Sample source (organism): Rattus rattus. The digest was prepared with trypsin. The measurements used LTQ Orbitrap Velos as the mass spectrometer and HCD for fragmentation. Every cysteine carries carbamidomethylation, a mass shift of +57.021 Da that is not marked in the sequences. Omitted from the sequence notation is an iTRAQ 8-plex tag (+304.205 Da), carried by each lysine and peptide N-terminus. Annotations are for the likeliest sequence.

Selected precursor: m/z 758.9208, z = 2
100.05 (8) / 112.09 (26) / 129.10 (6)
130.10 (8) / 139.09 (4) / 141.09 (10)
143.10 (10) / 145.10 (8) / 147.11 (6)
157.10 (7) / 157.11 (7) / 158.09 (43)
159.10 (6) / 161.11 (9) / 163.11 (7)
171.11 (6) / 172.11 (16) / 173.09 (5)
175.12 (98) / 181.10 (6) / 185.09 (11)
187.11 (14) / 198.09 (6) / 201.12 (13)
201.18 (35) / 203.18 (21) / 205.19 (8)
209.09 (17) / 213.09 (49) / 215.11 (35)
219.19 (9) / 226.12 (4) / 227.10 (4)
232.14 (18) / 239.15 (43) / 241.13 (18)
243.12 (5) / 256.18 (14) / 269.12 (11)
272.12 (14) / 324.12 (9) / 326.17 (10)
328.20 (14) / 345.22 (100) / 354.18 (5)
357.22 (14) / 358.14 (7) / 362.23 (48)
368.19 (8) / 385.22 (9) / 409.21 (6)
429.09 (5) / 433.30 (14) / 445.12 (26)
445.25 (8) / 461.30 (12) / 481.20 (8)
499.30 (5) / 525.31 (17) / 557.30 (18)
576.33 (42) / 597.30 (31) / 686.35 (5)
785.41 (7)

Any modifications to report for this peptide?
No, nothing to report.

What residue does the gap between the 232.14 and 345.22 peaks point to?
For a gap of 113.08, the match is leucine or isoleucine (L/I), with residue mass 113.08.

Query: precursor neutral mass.
The value is 1515.827 Da, the product of (m/z − 1.00728) and 2.

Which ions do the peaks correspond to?
175.12	y1+ +R
232.14	y2+ +G
345.22	y3+ +I
557.30	y5+ +PD
686.35	y6+ +E
362.23	b1+ +G
461.30	b2+ +V
576.33	b3+ +D
157.11	y1-H2O+
158.09	y1-NH3+
215.11	y2-NH3+
328.20	y3-NH3+
433.30	a2+
171.11	internal IG
185.09	internal PD-CO
209.09	internal EP-H2O
213.09	internal PD
227.10	internal EP
256.18	internal VR
326.17	internal PDI
385.22	internal VRE
112.09	imm. R-NH3

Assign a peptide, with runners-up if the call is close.
GVDVREPDIGR
Conf.: 99%

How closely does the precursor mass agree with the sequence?
A theoretical m/z of 758.9229 puts the error at -2.7 ppm.

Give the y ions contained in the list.
y1, y2, y3, y5 and y6.

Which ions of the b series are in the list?
b1, b2 and b3.

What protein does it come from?
C-type mannose receptor 2 (Mrc2, Q4TU93, Rattus norvegicus), residues 812 to 822.